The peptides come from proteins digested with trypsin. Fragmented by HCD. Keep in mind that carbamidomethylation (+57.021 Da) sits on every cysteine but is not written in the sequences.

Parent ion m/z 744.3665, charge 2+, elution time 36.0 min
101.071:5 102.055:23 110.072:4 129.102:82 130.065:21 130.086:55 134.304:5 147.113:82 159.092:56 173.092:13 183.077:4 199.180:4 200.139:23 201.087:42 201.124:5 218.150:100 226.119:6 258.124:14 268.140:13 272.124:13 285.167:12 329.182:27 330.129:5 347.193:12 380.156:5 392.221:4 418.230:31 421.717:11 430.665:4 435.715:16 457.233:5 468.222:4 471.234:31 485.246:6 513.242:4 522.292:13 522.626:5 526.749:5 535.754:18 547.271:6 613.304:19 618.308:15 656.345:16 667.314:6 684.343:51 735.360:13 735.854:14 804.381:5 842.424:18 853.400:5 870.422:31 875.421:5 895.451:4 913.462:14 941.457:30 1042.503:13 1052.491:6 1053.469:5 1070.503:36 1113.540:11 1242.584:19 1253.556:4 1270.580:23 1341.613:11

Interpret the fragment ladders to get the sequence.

Precursor m/z 744.3665, charge 2+, neutral mass 1486.718 Da.

Here is the y series, read from the C-terminus and starting from water plus a proton (19.018):
y1 147.113: +128.095 = K
y2 218.150: +71.037 = A
y3 347.193: +129.043 = E
y4 418.230: +71.037 = A
y5 547.271: +129.041 = E
y6 618.308: +71.037 = A
y7 804.381: +186.073 = W
y8 875.421: +71.040 = A
From the final y ion to the whole peptide (MH+): 612.30 = a gap of unknown composition

Take a proton (1.007) as the start and read the b series from the N-terminus:
b2 285.167: +284.160 = a gap consistent with Q + R
b4 485.246: +200.079 = a gap consistent with A + E
b5 613.304: +128.058 = Q
b6 684.343: +71.039 = A
b7 870.422: +186.079 = W
b8 941.457: +71.035 = A
b9 1070.503: +129.046 = E
b11 1270.580: +200.077 = a gap consistent with A + E
b12 1341.613: +71.033 = A
Subtract the last b ion from the whole peptide (MH+, less water): 128.10 = K

These singly charged ions give only part of the sequence: [284.160][200.079]QAWAEAEAK.

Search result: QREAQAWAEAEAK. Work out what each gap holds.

284.160: QR, 284.160 by calculation
200.079: EA, 200.080 by calculation
Its calculated mass is 1486.716 Da, and the precursor gives 1486.718.

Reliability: 0.99
Fragment annotation: {"y1": 147.113, "y2": 218.150, "y3": 347.193, "y4": 418.230, "y5": 547.271, "y6": 618.308, "y7": 804.381, "y8": 875.421, "b2": 285.167, "b4": 485.246, "b5": 613.304, "b6": 684.343, "b7": 870.422, "b7^2": 435.715, "b8": 941.457, "b8^2": 471.234, "b9": 1070.503, "b9^2": 535.754, "b11": 1270.580, "b12": 1341.613, "y1-H2O": 129.102, "y1-NH3": 130.086, "y2-H2O": 200.139, "y2-NH3": 201.124, "y3-H2O": 329.182, "b2-NH3": 268.140, "b4-NH3": 468.222, "b6-NH3": 667.314, "b7-NH3": 853.400, "b9-H2O": 1052.491, "b9-NH3": 1053.469, "b9-H2O^2": 526.749, "b11-NH3": 1253.556, "a1": 101.071, "a6": 656.345, "a7": 842.424, "a8": 913.462, "a9": 1042.503, "a11": 1242.584, "parent-H2O^2": 735.360, "parent-NH3^2": 735.854, "EA-CO internal": 173.092, "EA-H2O internal": 183.077, "EA internal": 201.087, "AW internal": 258.124, "AEA internal": 272.124, "EAE internal": 330.129, "immonium E": 102.055, "immonium W": 159.092}